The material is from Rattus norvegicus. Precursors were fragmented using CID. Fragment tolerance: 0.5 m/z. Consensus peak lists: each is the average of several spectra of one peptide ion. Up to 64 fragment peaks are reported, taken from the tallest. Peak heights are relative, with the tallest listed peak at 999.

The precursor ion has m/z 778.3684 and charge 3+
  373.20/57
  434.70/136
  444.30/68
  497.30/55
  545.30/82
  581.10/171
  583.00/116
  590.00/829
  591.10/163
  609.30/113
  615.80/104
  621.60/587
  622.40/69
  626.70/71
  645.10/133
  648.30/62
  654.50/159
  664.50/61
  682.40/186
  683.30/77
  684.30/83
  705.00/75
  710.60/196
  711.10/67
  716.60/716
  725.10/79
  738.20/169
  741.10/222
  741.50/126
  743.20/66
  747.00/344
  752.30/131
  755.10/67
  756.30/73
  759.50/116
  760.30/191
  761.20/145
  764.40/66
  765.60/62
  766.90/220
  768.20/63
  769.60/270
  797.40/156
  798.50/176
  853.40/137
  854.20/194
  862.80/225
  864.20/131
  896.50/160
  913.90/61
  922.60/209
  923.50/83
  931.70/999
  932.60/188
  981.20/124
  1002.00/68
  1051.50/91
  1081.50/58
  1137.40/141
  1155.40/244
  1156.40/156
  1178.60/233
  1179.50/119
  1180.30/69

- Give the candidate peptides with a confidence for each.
  1) ADWVHEDSSQPGQVDHTLVGR (secure)

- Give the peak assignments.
  y17^2 931.70
y11^2 590.00
y19^3 716.60
y17^3 621.60
b10 1155.40
y11 1178.60
y16^2 862.80
y14^2 741.10
y17-H2O^2 922.60
y6 682.40
y15^2 798.50
b6 738.20
y8 896.50
y7 797.40
b10 13C 1156.40
b10-H2O 1137.40
b7 853.40
y18^2 981.20
y11 13C 1179.50
b5 609.30
b19^2 1051.50
y5 545.30
y6 13C 683.30
b11^2 626.70
b18^2 1002.00
y4 444.30
y10 1081.50
b3 373.20

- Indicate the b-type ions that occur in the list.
  b3, b5, b6, b7, b10, b11, b18 and b19.

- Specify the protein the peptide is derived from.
  Meprin A subunit alpha (Mep1a, Q64230), residues 288 to 308.